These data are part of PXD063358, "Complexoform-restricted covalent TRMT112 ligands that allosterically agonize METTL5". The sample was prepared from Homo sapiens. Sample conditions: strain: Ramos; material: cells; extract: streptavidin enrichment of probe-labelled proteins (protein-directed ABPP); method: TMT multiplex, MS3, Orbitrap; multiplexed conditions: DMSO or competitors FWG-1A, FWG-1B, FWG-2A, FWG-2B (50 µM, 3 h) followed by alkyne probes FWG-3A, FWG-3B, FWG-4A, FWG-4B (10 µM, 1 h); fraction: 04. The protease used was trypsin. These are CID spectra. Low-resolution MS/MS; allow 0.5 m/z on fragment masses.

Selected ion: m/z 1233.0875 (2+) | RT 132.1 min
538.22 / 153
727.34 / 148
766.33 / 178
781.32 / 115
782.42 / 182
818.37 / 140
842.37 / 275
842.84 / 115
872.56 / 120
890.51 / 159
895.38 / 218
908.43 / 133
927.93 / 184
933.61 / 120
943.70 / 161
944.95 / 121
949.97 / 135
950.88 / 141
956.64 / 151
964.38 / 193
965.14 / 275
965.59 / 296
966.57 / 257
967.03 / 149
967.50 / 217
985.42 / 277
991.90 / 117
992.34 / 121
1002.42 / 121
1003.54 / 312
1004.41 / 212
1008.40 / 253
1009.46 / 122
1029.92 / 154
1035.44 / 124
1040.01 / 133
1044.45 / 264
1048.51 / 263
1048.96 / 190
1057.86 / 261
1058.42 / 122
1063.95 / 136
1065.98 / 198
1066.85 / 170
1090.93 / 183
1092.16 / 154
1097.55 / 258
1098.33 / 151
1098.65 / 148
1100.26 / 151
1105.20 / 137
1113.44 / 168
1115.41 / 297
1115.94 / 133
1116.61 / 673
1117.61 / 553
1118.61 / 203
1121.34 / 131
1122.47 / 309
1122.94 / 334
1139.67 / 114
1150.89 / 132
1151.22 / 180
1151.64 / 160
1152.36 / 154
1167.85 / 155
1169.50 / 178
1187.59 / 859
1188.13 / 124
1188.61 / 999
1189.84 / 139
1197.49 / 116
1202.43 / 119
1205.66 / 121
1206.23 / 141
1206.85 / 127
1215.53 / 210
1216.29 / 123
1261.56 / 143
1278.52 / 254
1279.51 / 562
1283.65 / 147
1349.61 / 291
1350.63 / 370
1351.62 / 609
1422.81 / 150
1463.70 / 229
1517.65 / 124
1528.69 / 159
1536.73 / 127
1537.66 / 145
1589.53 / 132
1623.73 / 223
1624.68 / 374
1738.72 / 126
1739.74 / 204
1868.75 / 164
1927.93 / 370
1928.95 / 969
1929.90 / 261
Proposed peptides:
1. LLLEEEDSDAYALNHTLSVEGF - high, 99%
Calculated mass: 2464.1646 Da
Precursor error: -1.7 ppm
Cleavages seen: 9 of 21
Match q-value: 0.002
Organism: Homo sapiens
Observed mass: 2464.160 Da
Residues whose order the peaks leave open: L1-E6, N14-L17, S18-F22
Fragment assignments:
| m/z | ion |
|---|---|
| 538.22 | y5 |
| 727.34 | b6 |
| 842.37 | b7 |
| 985.42 | y9-H2O |
| 1003.54 | y9 |
| 1004.41 | y9 M+1 |
| 1044.45 | b9 |
| 1097.55 | b10-H2O |
| 1115.41 | b10 |
| 1116.61 | y10 |
| 1117.61 | y10 M+1 |
| 1187.59 | y11 |
| 1278.52 | b11 |
| 1349.61 | b12 |
| 1350.63 | y12 |
| 1536.73 | y14 |
| 1537.66 | y14 M+1 |
| 1623.73 | y15 |
| 1738.72 | y16 |
| 1927.93 | b17 |